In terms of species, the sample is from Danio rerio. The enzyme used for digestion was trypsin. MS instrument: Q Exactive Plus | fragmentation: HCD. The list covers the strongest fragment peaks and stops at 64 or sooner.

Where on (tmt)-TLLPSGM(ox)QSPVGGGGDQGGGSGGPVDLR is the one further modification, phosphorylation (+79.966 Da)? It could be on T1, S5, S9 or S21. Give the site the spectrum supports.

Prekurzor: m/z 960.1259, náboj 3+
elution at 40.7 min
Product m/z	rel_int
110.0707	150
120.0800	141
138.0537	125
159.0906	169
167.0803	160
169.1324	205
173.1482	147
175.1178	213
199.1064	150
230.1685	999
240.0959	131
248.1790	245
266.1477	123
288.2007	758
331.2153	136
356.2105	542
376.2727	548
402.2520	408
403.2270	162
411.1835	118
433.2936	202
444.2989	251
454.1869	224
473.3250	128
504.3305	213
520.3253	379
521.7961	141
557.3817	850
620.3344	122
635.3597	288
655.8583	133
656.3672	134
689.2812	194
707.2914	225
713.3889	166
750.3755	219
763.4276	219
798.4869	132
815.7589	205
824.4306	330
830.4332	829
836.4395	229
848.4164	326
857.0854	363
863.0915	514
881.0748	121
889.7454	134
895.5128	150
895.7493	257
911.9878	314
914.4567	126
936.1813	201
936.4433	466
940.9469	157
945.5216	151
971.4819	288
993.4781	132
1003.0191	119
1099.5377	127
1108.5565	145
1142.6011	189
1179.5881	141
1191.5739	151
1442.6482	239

It sits on S9: (tmt)-TLLPSGM(ox)QS(ph)PVGGGGDQGGGSGGPVDLR. b6 at 798.4869 and b7 at 945.5216 will fit S9 but will not fit S5. When tested against b2 at 444.2989, b3 at 557.3817 and b7 at 945.5216, the placement at S9 holds and the placement at T1 does not. Placement on S9 fits y11 at 971.4819, y12 at 1099.5377 and y17 at 1442.6482; placement on S21 does not.

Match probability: 99%
Assignments: 175.1178 [y1], 288.2007 [y2], 403.2270 [y3], 656.3672 [y6], 713.3889 [y7], 914.4567 [y10], 971.4819 [y11], 1099.5377 [y12], 1442.6482 [y17], 331.2153 [b1], 444.2989 [b2], 557.3817 [b3], 798.4869 [b6], 945.5216 [b7], 1142.6011 [b9-H3PO4], 230.1685 [whole tag]